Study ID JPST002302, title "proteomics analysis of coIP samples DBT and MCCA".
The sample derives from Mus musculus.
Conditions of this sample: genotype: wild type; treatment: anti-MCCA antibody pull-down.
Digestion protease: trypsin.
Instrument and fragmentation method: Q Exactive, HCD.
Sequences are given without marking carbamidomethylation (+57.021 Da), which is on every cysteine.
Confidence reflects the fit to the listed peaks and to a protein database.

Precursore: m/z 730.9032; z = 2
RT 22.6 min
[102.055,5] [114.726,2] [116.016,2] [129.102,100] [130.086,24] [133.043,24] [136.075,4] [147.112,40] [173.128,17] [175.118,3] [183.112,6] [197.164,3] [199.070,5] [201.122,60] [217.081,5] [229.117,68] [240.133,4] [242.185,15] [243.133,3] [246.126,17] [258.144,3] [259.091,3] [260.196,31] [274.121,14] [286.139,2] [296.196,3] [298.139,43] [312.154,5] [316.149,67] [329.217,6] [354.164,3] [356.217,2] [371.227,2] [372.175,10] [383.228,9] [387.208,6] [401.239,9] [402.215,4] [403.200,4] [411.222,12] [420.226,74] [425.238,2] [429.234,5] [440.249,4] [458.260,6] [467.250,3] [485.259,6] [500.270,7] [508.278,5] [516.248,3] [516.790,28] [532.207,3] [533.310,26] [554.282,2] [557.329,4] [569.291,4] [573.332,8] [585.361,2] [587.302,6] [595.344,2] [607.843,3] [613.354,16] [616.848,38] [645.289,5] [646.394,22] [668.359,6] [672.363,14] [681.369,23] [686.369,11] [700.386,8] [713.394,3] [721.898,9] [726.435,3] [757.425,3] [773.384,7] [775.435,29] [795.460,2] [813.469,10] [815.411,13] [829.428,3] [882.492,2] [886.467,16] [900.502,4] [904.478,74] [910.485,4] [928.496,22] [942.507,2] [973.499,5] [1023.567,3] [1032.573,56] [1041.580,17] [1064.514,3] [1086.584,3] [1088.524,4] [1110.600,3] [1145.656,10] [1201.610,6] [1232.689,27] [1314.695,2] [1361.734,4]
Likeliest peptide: VESLKEELICLK [uncertain]; or VESLKEELLCLK [uncertain]
Precursor neutral mass: 1459.792 Da
Identified fragments (best match): y1-H2O 129.102; y3 420.226; y7 904.478; b2 229.117; b3 316.149; a2 201.122; y8 1032.573; b3-H2O 298.139; y1 147.112; y10++ 616.848; y2 260.196; y6 775.435; y8++ 516.790; y10 1232.689; y4 533.310; C(cam) immonium 133.043; y1-NH3 130.086; y11++ 681.369; y5 646.394; b8 928.496; int. IC-CO 246.126; b9 1041.580; y7-H2O 886.467; y2-H2O 242.185; y11-H2O++ 672.363; int. IC 274.121; b7 815.411; b4-H2O 411.222; b6 686.369; int. EEL 372.175; y9 1145.656; p-H2O++ 721.898; a4 401.239; y9++ 573.332; int. LKEE 500.270; b10 1201.610; int. EELI 485.259; int. ESLK 458.260; b6-H2O 668.359; int. SLK 329.217; int. LIC 387.208; y8-NH3++ 508.278; int. ES 217.081; E immonium 102.055; int. ES-H2O 199.070; b4 429.234; y3-NH3 403.200; y11 1361.734; a8 900.502; b5 557.329; int. KE-H2O 240.133; y3-H2O 402.215; b8-H2O 910.485; int. EE 259.091; b9-H2O 1023.567; y10-H2O++ 607.843; y6-H2O 757.425; int. EL 243.133; int. ELIC 516.248; int. KE 258.144; int. EEL-H2O 354.164; int. ELI 356.217; int. LKE 371.227; b11 1314.695